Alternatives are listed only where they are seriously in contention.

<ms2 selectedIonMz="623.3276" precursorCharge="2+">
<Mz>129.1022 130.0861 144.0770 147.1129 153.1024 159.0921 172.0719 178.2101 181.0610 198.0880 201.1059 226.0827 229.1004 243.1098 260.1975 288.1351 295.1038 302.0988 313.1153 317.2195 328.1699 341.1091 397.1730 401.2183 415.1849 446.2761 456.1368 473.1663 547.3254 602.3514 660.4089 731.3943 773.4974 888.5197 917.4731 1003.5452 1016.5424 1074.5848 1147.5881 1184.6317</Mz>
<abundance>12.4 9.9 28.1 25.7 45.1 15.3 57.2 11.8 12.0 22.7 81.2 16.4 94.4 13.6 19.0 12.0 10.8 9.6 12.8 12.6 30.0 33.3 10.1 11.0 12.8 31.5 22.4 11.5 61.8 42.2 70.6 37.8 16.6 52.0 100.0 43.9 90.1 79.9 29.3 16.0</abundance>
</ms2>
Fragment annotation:
147.11  y1 +K
260.20  y2 +L
446.28  y3 +W
547.33  y4 +T
660.41  y5 +I
773.50  y6 +I
888.52  y7 +D
1003.55  y8 +D
1074.58  y9 +A
172.07  b1 +(carb)-Q
243.11  b2 +A
473.17  b4 +DD
129.10  y1-H2O
130.09  y1-NH3
226.08  b2-NH3
341.11  b3-NH3
456.14  b4-NH3
144.08  a1
288.14  int(TW)
302.10  int(ADD)
401.22  int(ITW)
415.18  int(ADDI)
159.09  imm. W
Match: (carb)-QADDIITWLK
Est. probability: 0.60
Precursor neutral mass: 1244.641 Da

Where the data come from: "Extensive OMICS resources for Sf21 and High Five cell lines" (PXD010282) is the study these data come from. The study's record names Spodoptera frugiperda and Trichoplusia ni. The proteins had been digested by trypsin. Multiply charged fragments may be listed at their singly charged m/z, since the data were charge-deconvoluted.